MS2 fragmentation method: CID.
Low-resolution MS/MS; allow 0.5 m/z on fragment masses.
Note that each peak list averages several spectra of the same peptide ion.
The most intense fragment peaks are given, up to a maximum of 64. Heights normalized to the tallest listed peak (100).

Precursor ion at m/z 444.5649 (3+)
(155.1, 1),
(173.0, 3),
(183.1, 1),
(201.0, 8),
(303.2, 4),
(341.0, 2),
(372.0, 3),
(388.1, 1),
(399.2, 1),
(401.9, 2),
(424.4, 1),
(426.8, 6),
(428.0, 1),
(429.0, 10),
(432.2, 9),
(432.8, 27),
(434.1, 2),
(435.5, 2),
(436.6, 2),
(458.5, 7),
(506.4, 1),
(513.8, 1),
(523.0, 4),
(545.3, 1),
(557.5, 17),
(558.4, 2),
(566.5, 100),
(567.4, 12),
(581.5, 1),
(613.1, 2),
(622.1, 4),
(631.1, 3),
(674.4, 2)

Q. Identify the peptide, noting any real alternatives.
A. AESELKELEQR, probability 99%

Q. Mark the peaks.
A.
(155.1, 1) [?],
(173.0, 3) [a2],
(183.1, 1) [?],
(201.0, 8) [b2],
(303.2, 4) [y2],
(341.0, 2) [?],
(372.0, 3) [?],
(388.1, 1) [?],
(399.2, 1) [?],
(401.9, 2) [y6++],
(424.4, 1) [?],
(426.8, 6) [?],
(428.0, 1) [?],
(429.0, 10) [?],
(432.2, 9) [y3],
(432.8, 27) [?],
(434.1, 2) [?],
(435.5, 2) [?],
(436.6, 2) [?],
(458.5, 7) [y7++],
(506.4, 1) [?],
(513.8, 1) [?],
(523.0, 4) [y8++],
(545.3, 1) [?],
(557.5, 17) [y9-H2O++],
(558.4, 2) [?],
(566.5, 100) [y9++],
(567.4, 12) [?],
(581.5, 1) [?],
(613.1, 2) [?],
(622.1, 4) [?],
(631.1, 3) [y10++],
(674.4, 2) [?]